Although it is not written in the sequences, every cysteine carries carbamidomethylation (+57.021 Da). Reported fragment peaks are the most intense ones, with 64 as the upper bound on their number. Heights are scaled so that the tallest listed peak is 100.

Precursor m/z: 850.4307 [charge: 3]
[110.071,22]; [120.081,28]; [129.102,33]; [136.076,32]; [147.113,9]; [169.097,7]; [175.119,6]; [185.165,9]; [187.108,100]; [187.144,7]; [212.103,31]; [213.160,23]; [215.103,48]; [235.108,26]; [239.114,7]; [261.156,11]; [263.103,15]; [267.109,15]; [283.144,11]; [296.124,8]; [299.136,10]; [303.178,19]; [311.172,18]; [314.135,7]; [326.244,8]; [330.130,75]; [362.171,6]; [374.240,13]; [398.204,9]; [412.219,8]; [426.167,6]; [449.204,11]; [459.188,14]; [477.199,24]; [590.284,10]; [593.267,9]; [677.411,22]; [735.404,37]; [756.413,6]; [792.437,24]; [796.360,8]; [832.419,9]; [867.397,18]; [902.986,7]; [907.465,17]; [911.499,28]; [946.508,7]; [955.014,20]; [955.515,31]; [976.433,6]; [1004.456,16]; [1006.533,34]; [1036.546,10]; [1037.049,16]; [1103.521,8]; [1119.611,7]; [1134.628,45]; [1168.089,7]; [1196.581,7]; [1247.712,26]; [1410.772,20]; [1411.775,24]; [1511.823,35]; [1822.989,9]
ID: DVDFYSPNVTYIKVDDFNIRK at M+1
Reliability: probable
Also possible: nothing close
Modifications: none
Chemical formula: C117H174N28O36
Theoretical neutral mass: 2547.2646 Da
Bond coverage: 14 of 20
Identified fragments:
[110.071,22] unassigned; [120.081,28] immonium F; [129.102,33] y1-H2O; [136.076,32] immonium Y; [147.113,9] y1; [169.097,7] unassigned; [175.119,6] unassigned; [185.165,9] unassigned; [187.108,100] a2; [187.144,7] unassigned; [212.103,31] int PN; [213.160,23] unassigned; [215.103,48] b2; [235.108,26] int DF-CO; [239.114,7] unassigned; [261.156,11] unassigned; [263.103,15] int DF; [267.109,15] unassigned; [283.144,11] unassigned; [296.124,8] unassigned; [299.136,10] int SPN; [303.178,19] unassigned; [311.172,18] int PNV; [314.135,7] unassigned; [326.244,8] unassigned; [330.130,75] b3; [362.171,6] int VDF; [374.240,13] unassigned; [398.204,9] int SPNV; [412.219,8] int PNVT; [426.167,6] int DFY; [449.204,11] a4; [459.188,14] b4-H2O; [477.199,24] b4; [590.284,10] unassigned; [593.267,9] unassigned; [677.411,22] y5; [735.404,37] unassigned; [756.413,6] y12(2+); [792.437,24] y6; [796.360,8] unassigned; [832.419,9] unassigned; [867.397,18] unassigned; [902.986,7] y15-NH3(2+); [907.465,17] y7; [911.499,28] y15(2+); [946.508,7] y16-NH3(2+); [955.014,20] y16(2+); [955.515,31] y16(2+) 13C; [976.433,6] unassigned; [1004.456,16] unassigned; [1006.533,34] y8; [1036.546,10] y17(2+); [1037.049,16] y17(2+) 13C; [1103.521,8] unassigned; [1119.611,7] unassigned; [1134.628,45] y9; [1168.089,7] unassigned; [1196.581,7] unassigned; [1247.712,26] y10; [1410.772,20] y11; [1411.775,24] y11 13C; [1511.823,35] y12; [1822.989,9] unassigned

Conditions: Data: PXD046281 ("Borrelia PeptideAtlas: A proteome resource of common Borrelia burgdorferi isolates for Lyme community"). The sample originates from Borreliella burgdorferi. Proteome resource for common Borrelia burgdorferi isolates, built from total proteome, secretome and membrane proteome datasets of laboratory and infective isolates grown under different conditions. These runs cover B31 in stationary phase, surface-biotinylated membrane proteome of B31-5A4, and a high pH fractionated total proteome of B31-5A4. Conditions of this sample: run type: fraction series; strain: B31-5A4; extract: total proteome, high pH reversed-phase fractionation; fraction: fraction 7.